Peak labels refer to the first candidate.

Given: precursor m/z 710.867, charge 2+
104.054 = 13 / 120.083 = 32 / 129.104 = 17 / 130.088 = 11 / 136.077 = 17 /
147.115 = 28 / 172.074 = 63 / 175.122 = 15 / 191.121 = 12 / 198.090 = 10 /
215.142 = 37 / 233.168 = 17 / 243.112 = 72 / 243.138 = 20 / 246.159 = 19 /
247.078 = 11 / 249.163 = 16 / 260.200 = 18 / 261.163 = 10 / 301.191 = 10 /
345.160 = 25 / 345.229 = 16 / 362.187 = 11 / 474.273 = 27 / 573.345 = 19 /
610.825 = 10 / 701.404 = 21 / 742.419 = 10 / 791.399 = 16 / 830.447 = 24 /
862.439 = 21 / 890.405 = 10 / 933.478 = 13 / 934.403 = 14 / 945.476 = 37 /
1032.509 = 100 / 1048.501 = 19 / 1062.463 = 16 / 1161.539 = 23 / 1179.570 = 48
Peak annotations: 147.115 is y1 +K | 260.200 is y2 +I | 610.825 is y10(2+) | 934.403 is b8 | 1062.463 is b9 +Q | 1161.539 is b10 +V | 129.104 is y1-H2O | 130.088 is y1-NH3 | 120.083 is F immonium
Putative IDs:
1) AEDREAFDQVIK | high
Chemical formula: C61H97N17O22
Calculated monoisotopic mass: 1419.6994 Da
Intensity explained: 18%
Cleavages seen: 5 of 11
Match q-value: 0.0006
Observed mass: 1419.719 Da
Another precursor seems to contribute: GNAFSDEQVEVAR (2+, m/z 711.35): 172.074 is b2 | 175.122 is y1 | 243.112 is b3 | 246.159 is y2 | 345.229 is y3 | 474.273 is y4 | 573.345 is y5 | 701.404 is y6 | 830.447 is y7 | 945.476 is y8 | 1032.509 is y9

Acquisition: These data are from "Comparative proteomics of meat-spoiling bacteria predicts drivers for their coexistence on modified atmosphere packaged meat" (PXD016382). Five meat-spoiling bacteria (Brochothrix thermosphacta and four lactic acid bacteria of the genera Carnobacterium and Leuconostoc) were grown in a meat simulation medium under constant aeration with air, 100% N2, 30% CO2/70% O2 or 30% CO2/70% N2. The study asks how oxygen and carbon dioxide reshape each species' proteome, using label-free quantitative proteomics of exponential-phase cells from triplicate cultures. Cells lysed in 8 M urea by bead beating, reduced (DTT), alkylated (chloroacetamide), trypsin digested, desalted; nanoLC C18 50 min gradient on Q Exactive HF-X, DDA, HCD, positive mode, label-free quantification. Conditions of this sample: material: bacterial cells; medium: meat simulation medium; time: exponential growth phase. The digesting enzyme was trypsin. Fragmentation: HCD; instrument: Q Exactive HF-X.